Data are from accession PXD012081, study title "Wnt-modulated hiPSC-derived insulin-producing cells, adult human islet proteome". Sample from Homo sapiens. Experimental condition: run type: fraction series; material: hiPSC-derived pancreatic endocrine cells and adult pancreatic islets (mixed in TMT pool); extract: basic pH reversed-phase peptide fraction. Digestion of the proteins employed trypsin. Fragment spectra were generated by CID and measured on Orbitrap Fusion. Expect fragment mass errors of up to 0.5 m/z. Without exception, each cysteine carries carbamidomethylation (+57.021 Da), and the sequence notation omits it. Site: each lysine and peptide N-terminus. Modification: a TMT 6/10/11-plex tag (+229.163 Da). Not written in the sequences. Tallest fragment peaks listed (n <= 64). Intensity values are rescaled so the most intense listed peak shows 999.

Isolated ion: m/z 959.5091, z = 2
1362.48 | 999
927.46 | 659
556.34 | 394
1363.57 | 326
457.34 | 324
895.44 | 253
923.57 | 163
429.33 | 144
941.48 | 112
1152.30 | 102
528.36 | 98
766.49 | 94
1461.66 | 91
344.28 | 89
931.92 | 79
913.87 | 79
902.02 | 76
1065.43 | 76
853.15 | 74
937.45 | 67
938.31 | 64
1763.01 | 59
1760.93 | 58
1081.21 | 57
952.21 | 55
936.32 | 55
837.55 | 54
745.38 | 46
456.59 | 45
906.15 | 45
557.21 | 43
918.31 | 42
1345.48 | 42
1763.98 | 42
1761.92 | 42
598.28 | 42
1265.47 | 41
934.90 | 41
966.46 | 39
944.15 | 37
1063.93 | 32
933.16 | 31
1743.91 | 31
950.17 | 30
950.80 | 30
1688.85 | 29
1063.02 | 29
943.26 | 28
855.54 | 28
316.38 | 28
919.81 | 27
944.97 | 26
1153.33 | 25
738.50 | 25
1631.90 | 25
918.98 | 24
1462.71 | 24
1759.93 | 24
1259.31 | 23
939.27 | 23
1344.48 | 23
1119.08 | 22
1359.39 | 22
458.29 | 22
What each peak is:
y12: 1362.48
b4: 556.34
y12 isotope: 1363.57
b3: 457.34
a3: 429.33
y10: 1152.30
a4: 528.36
b6: 766.49
y13: 1461.66
b2: 344.28
b9: 1065.43
y7: 853.15
y9: 1081.21
y8: 952.21
b7: 837.55
b4 isotope: 557.21
y12-17: 1345.48
y11: 1265.47
b8: 966.46
b15: 1743.91
y10 isotope: 1153.33
a6: 738.50
y13 isotope: 1462.71
y12-18: 1344.48
b3 isotope: 458.29
Best hit: GGLVPLAEVSGCCTLR (confident)
Modifications: only the fixed ones
Elemental formula: C78[13C]4H141N22[15N]O25S2
Calculated monoisotopic mass: 1917.0015 Da
Precursor mass error: +1.1 ppm
Matched intensity: 56%
Protein match: Sphingosine kinase 2 (SPHK2, Q9NRA0)
Protein's organism: Homo sapiens
Precursor neutral mass: 1917.004 Da
Residues whose order the peaks leave open: G1-G2, S10-L15